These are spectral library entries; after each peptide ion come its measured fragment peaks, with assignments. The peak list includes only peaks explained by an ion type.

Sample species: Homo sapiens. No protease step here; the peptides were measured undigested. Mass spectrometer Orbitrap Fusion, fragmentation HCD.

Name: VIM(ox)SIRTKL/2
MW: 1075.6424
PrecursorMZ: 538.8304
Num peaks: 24
84.081 15 Imm-K-NH3
86.096 100 Imm-L/I
185.165 74 a(2)+
213.160 21 b(2)+
230.150 4 int TK
360.195 5 b(3)+
400.754 8 y(7)-CH4SO++
423.747 4 y(7)-H2O++
432.752 17 y(7)++
457.295 4 y(8)-CH4SO++
473.281 5 b(8)++
489.294 18 y(8)++
499.335 4 y(4)-H2O+
506.829 17 precursor-CH4SO++
517.345 9 y(4)+
630.429 8 y(5)+
699.451 4 y(6)-H2O+
717.461 50 y(6)+
800.498 70 y(7)-CH4SO+
846.486 7 y(7)-H2O+
847.475 5 y(7)-NH3+
864.496 65 y(7)+
913.580 7 y(8)-CH4SO+
977.581 5 y(8)+
Confidence: confident

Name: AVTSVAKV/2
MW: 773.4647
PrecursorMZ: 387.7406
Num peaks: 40
72.081 77 Imm-V
74.060 7 Imm-T
84.081 16 Imm-K-NH3
100.076 1 y(1)-H2O+
118.086 4 y(1)+
143.118 100 a(2)+
159.113 4 int SV-CO
161.092 5 int TS-CO
171.076 5 int TS-H2O
171.113 41 b(2)+
173.128 1 int VT-CO
183.113 2 int VT-H2O
187.108 3 int SV
189.087 7 int TS
200.139 17 int AK
201.123 2 int VT
229.155 3 y(2)-NH3+
246.181 14 y(2)+
258.145 1 int SVA
270.145 12 int VTS-H2O
272.161 4 b(3)+
288.156 6 int VTS
293.682 2 y(6)-H2O++
299.208 2 y(3)-H2O+
302.687 8 y(6)++
317.219 11 y(3)+
329.201 1 b(7)++
341.182 3 b(4)-H2O+
343.216 2 y(7)-H2O++
359.193 5 b(4)+
378.735 23 precursor-H2O++
416.287 7 y(4)+
440.251 2 b(5)-H2O+
503.319 14 y(5)+
511.288 1 b(6)-H2O+
529.298 1 b(6)+
586.357 2 y(6)-H2O+
604.367 68 y(6)+
657.392 2 b(7)+
703.433 1 y(7)+
Confidence: confident

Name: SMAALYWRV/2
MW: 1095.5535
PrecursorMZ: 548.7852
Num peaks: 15
86.096 100 Imm-L/I
118.086 10 y(1)+
136.076 33 Imm-Y
159.092 8 Imm-W
191.085 37 a(2)+
219.080 33 b(2)+
290.117 16 b(3)+
361.155 12 b(4)+
460.267 13 y(3)+
474.239 9 b(5)+
490.245 10 b(8)++
623.330 51 y(4)+
736.414 26 y(5)+
807.452 27 y(6)+
878.488 62 y(7)+
Confidence: confident